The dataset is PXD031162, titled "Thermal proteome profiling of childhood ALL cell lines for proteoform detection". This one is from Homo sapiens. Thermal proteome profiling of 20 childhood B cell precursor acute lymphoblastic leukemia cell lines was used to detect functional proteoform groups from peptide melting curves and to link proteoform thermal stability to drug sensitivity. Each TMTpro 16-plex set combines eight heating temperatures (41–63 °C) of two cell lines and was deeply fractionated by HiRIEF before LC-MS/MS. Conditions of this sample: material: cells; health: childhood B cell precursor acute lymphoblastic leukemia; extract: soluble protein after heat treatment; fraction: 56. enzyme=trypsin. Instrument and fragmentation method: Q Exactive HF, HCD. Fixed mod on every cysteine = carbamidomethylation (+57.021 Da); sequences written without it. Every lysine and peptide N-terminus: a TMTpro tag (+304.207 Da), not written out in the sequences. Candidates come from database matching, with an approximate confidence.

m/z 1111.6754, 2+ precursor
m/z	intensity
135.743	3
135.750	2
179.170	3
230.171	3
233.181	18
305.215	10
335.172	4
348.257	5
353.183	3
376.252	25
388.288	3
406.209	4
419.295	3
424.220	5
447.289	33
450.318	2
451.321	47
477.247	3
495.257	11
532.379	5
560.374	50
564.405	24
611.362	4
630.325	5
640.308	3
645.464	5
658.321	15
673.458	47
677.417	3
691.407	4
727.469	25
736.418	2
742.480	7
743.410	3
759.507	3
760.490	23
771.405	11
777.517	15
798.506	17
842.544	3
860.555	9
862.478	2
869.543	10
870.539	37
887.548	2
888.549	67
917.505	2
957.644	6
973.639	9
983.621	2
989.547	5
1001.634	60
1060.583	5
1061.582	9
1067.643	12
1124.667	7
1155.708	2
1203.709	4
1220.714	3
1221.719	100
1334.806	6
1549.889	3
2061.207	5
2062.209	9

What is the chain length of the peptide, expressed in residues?
Number of residues: 16.

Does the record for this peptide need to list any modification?
Nope.

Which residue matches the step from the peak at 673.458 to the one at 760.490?
The separation is 87.032, consistent with serine (S) at residue mass 87.032.

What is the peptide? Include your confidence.
AALLSQIPGPTAAYIK
Conf.: firm

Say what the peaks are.
y1 (451.32); y2 (564.41); y3 (727.47); y4 (798.51); y5 (869.54); y7 (1067.64); y8 (1124.67); y9 (1221.72); y9++ (611.36); y10 (1334.81); y12 (1549.89); b1 (376.25); b2 (447.29); b3 (560.37); b4 (673.46); b5 (760.49); b6 (888.55); b7 (1001.63); b9 (1155.71); y9-H2O (1203.71); b5-H2O (742.48); b6-H2O (870.54); b7-H2O (983.62); a1 (348.26); a2 (419.30); a3 (532.38); a4 (645.46); a6 (860.56); a7 (973.64); int(PGPT) (353.18); int(PGPTA) (424.22); int(PGPTAA) (495.26); intact tag (305.22)